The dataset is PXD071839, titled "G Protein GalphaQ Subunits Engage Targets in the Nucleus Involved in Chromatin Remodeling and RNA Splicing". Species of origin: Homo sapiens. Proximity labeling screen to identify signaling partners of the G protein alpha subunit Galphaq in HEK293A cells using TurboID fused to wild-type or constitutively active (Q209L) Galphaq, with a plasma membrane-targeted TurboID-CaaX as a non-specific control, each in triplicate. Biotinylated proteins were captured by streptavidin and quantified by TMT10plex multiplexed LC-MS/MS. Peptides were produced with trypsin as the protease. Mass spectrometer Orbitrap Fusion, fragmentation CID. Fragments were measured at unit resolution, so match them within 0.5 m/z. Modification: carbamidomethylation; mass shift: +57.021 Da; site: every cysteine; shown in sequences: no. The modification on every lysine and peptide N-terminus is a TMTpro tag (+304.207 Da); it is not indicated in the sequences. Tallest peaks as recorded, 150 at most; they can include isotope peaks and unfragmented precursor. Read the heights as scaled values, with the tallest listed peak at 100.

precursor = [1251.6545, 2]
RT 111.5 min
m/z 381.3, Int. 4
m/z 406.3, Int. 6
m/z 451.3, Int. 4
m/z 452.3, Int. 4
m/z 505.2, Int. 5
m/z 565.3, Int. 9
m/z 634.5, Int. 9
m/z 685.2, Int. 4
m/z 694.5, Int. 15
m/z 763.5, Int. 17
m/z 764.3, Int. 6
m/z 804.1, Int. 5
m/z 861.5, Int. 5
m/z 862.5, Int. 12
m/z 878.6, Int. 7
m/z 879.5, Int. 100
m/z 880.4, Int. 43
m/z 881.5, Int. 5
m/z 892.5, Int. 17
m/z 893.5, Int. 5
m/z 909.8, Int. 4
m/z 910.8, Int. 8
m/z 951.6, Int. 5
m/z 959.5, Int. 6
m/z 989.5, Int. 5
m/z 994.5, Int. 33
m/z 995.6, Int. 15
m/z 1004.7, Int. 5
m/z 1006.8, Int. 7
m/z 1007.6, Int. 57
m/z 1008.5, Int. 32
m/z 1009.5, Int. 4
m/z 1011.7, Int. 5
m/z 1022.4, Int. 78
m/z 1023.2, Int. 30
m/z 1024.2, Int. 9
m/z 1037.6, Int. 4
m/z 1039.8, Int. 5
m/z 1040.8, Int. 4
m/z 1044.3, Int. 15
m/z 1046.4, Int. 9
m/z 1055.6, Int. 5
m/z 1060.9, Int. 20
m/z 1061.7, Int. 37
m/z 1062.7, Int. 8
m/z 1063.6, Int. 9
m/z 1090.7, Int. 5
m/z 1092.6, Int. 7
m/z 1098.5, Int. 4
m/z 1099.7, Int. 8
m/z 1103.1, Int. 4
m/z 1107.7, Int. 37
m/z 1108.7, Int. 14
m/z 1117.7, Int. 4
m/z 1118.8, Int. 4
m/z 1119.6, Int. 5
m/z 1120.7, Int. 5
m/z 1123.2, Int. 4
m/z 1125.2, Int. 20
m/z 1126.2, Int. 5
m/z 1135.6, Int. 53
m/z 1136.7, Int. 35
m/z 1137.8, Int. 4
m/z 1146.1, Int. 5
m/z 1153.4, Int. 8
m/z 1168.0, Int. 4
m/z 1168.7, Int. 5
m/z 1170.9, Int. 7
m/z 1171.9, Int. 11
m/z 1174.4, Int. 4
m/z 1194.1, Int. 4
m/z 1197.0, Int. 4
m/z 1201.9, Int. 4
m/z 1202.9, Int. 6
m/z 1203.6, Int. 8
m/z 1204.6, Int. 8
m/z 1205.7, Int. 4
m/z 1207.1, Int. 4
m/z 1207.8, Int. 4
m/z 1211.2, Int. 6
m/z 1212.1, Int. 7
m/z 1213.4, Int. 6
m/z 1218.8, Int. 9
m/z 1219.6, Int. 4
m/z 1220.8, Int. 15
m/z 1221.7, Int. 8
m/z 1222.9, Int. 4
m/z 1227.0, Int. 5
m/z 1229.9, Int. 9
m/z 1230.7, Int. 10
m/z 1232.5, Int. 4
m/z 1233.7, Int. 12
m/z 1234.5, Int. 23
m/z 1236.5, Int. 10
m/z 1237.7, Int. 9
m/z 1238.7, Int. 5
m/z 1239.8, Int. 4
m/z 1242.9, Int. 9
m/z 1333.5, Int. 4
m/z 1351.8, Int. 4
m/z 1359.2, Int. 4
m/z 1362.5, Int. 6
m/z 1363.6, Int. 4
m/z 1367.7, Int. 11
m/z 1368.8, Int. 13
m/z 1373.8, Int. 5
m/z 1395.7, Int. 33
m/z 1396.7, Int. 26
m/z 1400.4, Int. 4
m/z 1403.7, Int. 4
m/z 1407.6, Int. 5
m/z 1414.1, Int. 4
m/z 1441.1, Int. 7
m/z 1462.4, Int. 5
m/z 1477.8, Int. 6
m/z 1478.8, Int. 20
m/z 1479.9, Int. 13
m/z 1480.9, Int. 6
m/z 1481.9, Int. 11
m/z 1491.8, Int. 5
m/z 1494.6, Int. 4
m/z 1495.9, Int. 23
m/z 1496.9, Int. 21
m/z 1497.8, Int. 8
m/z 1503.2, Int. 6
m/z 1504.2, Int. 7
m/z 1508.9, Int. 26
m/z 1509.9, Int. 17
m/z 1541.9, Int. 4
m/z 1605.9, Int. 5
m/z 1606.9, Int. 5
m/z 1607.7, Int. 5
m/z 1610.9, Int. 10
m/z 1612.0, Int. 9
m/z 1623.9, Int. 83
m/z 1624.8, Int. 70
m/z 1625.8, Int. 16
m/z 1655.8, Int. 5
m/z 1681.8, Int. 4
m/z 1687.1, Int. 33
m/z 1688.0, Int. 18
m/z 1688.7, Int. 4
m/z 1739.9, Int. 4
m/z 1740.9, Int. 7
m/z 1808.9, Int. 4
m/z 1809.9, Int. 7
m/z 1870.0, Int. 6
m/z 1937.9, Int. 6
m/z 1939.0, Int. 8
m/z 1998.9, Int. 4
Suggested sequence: TVEEEDQIFLDGQENK [0.99]
Modifications: only the fixed ones
Molecular formula: C96[13C]14H174N22[15N]4O39
Theoretical neutral mass: 2501.2783 Da
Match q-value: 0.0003
Observed mass: 2501.294 Da
Matched peaks: 879.5: y5, 1623.9: b11, 1624.8: b11 13C, 1007.6: b6, 1135.6: b7, 880.4: y5 13C, 1107.7: y7, 1136.7: b7 13C, 994.5: y6, 1395.7: b9, 1008.5: b6 13C, 1508.9: b10, 1396.7: b9 13C, 1495.9: y10, 1496.9: y10 13C, 1478.8: y10-17, 1509.9: b10 13C, 892.5: b5, 763.5: b4, 995.6: y6 13C, 694.5: y3, 1108.7: y7 13C, 1479.9: y10-17 13C, 862.5: y5-17, 1367.7: y9, 1610.9: y11, 1230.7: b8-18, 634.5: b3, 1242.9: p-18^2+, 565.3: y2, 1612.0: y11 13C, 1939.0: b14 13C, 1477.8: y10-18, 1937.9: b14, 764.3: b4 13C, 406.3: b1, 893.5: b5 13C, 1605.9: b11-18, 1491.8: b10-17, 1090.7: y7-17, 989.5: b6-18, 451.3: y1, 1117.7: b7-18, 1808.9: b13, 1739.9: y12